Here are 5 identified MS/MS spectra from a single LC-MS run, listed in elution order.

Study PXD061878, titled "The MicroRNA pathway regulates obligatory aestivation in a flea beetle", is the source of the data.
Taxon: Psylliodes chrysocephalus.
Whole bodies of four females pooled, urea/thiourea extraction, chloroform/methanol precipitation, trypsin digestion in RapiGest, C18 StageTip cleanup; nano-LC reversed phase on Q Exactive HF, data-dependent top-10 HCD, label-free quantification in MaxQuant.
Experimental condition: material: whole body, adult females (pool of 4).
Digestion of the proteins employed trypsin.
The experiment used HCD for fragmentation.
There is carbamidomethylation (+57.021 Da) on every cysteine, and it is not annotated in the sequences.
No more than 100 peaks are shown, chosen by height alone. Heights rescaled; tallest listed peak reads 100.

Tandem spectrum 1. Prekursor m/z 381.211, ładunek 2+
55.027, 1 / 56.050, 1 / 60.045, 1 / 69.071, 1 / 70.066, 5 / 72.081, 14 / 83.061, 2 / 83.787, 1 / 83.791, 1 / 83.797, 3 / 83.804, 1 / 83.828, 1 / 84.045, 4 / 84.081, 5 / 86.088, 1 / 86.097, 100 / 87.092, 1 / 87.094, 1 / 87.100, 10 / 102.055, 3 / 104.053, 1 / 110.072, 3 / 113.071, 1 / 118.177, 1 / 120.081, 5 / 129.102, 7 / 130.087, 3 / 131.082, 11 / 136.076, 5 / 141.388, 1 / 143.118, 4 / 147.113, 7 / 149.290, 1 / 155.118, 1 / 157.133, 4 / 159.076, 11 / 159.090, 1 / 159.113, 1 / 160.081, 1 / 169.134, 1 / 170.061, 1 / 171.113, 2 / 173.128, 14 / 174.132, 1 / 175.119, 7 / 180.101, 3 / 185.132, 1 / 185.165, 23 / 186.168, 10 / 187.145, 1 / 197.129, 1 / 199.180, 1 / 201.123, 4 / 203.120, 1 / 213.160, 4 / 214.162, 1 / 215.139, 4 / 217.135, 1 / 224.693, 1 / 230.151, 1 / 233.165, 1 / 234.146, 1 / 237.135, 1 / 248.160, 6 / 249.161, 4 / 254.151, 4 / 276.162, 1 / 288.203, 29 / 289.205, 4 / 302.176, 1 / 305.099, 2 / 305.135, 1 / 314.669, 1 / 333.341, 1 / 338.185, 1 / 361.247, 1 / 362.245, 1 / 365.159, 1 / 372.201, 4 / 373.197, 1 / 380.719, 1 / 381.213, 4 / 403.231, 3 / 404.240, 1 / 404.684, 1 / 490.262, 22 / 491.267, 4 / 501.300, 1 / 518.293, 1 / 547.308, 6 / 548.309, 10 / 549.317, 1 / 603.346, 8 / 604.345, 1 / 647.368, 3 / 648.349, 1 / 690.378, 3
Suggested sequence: ASISDIR, 99%
Cleavages seen: 6 of 6
Identified fragments: 86.097: immonium L/I, 288.203: y2, 490.262: y4, 173.128: internal SI-CO, 131.082: a2, 159.076: b2, 87.100: immonium L/I 13C, 603.346: y5, 175.119: y1, 381.213: precursor++, 201.123: internal SI, 254.151: b3-H2O, 289.205: y2 13C, 491.267: y4 13C, 403.231: y3, 690.378: y6, 604.345: y5 13C, 60.045: immonium S, 174.132: internal SI-CO 13C, 302.176: y5++, 160.081: b2 13C

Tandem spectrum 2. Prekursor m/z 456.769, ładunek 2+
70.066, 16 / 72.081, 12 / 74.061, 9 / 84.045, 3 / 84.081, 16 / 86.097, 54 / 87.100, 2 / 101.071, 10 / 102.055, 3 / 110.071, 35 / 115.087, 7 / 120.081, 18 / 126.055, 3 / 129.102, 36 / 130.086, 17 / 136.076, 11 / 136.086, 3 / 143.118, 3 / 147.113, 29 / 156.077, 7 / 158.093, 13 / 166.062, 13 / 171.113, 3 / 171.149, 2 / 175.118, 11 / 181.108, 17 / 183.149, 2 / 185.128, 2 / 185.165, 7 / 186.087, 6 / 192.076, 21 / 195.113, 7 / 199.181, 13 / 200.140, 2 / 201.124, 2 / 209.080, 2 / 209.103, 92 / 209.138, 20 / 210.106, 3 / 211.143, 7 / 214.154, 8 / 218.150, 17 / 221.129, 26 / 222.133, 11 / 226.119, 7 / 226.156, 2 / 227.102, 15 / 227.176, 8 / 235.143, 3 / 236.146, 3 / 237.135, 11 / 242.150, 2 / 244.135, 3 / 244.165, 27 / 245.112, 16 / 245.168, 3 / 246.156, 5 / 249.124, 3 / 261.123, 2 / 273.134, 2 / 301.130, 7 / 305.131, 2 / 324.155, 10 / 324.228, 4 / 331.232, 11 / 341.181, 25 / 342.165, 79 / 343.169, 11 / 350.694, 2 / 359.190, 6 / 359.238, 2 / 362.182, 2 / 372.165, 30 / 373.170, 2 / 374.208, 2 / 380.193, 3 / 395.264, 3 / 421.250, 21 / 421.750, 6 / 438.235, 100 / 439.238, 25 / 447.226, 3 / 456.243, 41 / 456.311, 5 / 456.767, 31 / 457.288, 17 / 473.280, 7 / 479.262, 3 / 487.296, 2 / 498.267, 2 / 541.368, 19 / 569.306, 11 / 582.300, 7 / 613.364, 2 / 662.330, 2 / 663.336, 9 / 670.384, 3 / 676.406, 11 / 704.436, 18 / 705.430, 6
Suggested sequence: AHYPILAK, 99%
Cleavages seen: 6 of 7
Identified fragments: 209.103: b2, 86.097: immonium L/I, 129.102: y1-H2O, 110.071: immonium H, 456.767: precursor++, 372.165: b3, 147.113: y1, 421.250: y7++, 541.368: y5, 704.436: y6, 218.150: y2, 130.086: y1-NH3, 181.108: a2, 70.066: immonium P, 84.081: immonium K-NH3, 331.232: y3, 136.076: immonium Y, 582.300: b5, 421.750: y7++ 13C, 324.228: internal PIL, 395.264: internal PILA, 210.106: b2 13C, 374.208: internal YPI, 373.170: b3 13C, 87.100: immonium L/I 13C, 201.124: y2-NH3, 200.140: y2-H2O

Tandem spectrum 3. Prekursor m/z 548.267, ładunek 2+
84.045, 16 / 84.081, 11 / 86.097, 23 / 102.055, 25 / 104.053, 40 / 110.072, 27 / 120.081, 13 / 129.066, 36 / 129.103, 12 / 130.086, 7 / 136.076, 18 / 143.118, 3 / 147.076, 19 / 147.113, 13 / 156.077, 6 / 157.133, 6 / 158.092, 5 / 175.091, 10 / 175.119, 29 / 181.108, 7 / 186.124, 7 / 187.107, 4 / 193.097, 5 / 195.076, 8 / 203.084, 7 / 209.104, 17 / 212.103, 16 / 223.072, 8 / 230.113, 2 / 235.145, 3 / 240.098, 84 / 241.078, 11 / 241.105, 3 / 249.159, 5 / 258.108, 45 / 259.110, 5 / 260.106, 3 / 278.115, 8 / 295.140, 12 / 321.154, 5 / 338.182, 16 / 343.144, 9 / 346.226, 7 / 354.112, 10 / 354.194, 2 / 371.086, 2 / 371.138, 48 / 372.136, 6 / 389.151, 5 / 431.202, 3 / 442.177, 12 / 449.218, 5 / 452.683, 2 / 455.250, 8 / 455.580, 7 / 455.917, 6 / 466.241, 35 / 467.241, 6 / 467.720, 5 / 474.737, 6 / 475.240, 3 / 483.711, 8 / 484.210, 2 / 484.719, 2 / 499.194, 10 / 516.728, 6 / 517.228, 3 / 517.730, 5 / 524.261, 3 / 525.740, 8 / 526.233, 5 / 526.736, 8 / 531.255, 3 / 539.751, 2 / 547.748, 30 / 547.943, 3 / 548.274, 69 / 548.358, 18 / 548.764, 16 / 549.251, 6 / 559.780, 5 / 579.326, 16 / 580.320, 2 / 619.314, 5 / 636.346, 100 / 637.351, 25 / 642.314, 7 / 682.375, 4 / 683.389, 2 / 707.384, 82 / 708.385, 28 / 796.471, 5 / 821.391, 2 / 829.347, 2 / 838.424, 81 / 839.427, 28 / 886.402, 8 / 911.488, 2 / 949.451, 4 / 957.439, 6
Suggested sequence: EQMAGIQYR, 99%
Cleavages seen: 7 of 8
Identified fragments: 636.346: y5, 240.098: b2-H2O, 707.384: y6, 838.424: y7, 371.138: b3-H2O, 258.108: b2, 104.053: immonium M, 129.066: internal AG, 466.241: y3, 175.119: y1, 839.427: y7 13C, 708.385: y6 13C, 637.351: y5 13C, 102.055: a1, 86.097: immonium L/I, 136.076: immonium Y, 579.326: y4, 84.045: immonium E-H2O, 338.182: y2, 442.177: b4-H2O, 241.078: b2-NH3, 175.091: internal MA-CO, 499.194: b5-H2O, 203.084: internal MA, 467.241: y3 13C, 321.154: y2-NH3, 619.314: y5-NH3, 158.092: y1-NH3, 449.218: y3-NH3, 389.151: b3, 259.110: b2 13C, 949.451: y8-NH3, 260.106: internal QM, 821.391: y7-NH3, 230.113: a2, 539.751: precursor-NH3++, 354.194: y6++

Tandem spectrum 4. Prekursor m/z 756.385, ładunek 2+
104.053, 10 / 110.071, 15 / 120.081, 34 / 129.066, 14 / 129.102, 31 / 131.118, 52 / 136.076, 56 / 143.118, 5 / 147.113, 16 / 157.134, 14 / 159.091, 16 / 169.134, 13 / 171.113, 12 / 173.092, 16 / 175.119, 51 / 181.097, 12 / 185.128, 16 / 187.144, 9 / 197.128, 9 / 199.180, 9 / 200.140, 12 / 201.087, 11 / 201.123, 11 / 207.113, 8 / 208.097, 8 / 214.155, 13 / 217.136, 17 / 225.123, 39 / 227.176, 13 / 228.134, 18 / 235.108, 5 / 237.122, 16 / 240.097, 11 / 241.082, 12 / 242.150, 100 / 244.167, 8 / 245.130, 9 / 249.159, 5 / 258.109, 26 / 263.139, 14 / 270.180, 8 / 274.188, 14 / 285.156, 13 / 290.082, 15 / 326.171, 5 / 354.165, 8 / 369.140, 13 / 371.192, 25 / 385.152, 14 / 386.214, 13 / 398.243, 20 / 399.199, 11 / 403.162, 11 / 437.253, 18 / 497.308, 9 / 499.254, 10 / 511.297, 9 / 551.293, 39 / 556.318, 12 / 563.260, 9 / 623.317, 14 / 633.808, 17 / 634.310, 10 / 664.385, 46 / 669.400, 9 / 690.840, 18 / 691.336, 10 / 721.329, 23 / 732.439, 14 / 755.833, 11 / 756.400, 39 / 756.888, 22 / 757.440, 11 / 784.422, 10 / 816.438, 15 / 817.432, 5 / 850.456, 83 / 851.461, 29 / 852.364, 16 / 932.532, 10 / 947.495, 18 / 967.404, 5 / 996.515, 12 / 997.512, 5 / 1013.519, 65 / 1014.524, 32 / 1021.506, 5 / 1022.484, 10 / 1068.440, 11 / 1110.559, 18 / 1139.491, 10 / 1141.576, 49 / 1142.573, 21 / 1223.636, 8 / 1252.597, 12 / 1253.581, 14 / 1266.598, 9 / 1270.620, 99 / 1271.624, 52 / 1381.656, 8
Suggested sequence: LQEQYWLNYVR, 99%
Cleavages seen: 8 of 10
Identified fragments: 242.150: b2, 1270.620: y9, 850.456: y6, 1013.519: y7, 136.076: immonium Y, 1271.624: y9 13C, 175.119: y1, 1141.576: y8, 551.293: y4, 225.123: b2-NH3, 1014.524: y7 13C, 851.461: y6 13C, 258.109: internal QE, 371.192: b3, 1142.573: y8 13C, 690.840: y10-H2O++, 437.253: y3, 228.134: internal LN, 159.091: immonium W, 263.139: internal YV, 274.188: y2, 214.155: a2, 200.140: internal LN-CO, 240.097: internal QE-H2O, 691.336: y10-H2O++ 13C, 499.254: b4, 354.165: b3-NH3, 1381.656: y10-NH3

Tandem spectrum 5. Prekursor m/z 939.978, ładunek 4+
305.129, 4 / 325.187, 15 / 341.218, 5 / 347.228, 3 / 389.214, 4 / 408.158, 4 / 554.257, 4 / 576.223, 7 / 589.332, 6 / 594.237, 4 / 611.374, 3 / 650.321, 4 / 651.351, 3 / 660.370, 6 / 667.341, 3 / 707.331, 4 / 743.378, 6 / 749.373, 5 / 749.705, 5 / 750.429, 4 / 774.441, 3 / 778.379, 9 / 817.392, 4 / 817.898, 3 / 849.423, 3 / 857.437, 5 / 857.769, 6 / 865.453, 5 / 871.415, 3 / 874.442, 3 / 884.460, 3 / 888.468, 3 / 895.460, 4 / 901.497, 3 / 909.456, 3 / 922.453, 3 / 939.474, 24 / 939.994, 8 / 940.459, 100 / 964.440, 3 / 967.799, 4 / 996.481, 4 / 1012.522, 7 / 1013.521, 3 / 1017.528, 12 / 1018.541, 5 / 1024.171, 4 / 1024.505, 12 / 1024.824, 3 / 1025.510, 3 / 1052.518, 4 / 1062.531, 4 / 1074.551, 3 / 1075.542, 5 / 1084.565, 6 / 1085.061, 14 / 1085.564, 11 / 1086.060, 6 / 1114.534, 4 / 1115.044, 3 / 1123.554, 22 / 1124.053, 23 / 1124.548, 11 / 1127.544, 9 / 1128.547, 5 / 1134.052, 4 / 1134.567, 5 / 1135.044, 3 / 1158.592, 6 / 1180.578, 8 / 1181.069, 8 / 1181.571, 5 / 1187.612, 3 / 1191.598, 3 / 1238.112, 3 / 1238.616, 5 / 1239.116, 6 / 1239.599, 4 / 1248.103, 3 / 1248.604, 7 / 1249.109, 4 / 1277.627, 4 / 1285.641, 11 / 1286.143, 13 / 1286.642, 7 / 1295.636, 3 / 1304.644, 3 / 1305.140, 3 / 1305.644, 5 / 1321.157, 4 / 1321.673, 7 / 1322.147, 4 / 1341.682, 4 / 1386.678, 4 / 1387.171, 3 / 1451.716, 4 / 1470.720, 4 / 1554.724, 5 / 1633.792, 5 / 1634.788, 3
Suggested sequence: ILVDGLYNEVAPLNPTETALYETIDFDVNAYRK, 99%
Cleavages seen: 18 of 32
Identified fragments: 1124.053: y19++ 13C, 1123.554: y19++, 325.187: internal PLN, 1286.143: y22++ 13C, 1017.528: b9, 1024.505: y17++, 1285.641: y22++, 1124.548: y19++ 13C2, 1127.544: y9, 1180.578: y20++, 1012.522: y8, 1286.642: y22++ 13C2, 857.769: y22+++ 13C, 749.705: y19+++ 13C, 1128.547: y9 13C, 857.437: y22+++, 865.453: y7, 1633.792: y13, 749.373: y19+++, 1018.541: b9 13C, 750.429: y6, 1341.682: y11, 817.392: y13++, 1321.157: y23++, 1114.534: y19-H2O++, 1470.720: y12, 817.898: y13++ 13C, 611.374: b6, 1187.612: b11, 1634.788: y13 13C, 909.456: y15++, 888.468: b8, 1115.044: y19-H2O++ 13C, 651.351: y5, 774.441: b7, 1013.521: y8 13C